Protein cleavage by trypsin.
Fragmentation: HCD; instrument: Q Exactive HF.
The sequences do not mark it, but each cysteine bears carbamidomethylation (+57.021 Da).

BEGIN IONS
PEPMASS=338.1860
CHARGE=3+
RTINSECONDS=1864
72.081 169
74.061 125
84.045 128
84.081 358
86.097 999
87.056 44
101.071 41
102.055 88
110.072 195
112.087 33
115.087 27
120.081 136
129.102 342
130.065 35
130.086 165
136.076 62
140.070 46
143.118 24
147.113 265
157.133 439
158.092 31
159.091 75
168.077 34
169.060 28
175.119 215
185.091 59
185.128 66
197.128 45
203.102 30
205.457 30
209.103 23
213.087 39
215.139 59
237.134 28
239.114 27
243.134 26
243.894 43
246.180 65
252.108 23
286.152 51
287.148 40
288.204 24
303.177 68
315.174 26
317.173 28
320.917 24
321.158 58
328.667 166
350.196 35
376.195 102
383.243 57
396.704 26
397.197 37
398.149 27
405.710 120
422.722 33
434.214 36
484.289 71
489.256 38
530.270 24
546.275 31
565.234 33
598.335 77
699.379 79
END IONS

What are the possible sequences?
- ALETNTHVK (99%)

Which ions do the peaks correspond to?
147.11 -> y1 | 74.06 -> y1^2+ | 246.18 -> y2 | 383.24 -> y3 | 484.29 -> y4 | 598.34 -> y5 | 699.38 -> y6 | 350.20 -> y6^2+ | 185.13 -> b2 | 129.10 -> y1-H2O | 130.09 -> y1-NH3 | 405.71 -> y7-H2O^2+ | 157.13 -> a2 | 215.14 -> internal LE-CO | 237.13 -> internal HV | 239.11 -> internal TH | 243.13 -> internal LE | 72.08 -> Imm-V | 84.05 -> Imm-E-H2O | 84.08 -> Imm-K-NH3 | 86.10 -> Imm-L/I | 87.06 -> Imm-N | 102.06 -> Imm-E | 110.07 -> Imm-H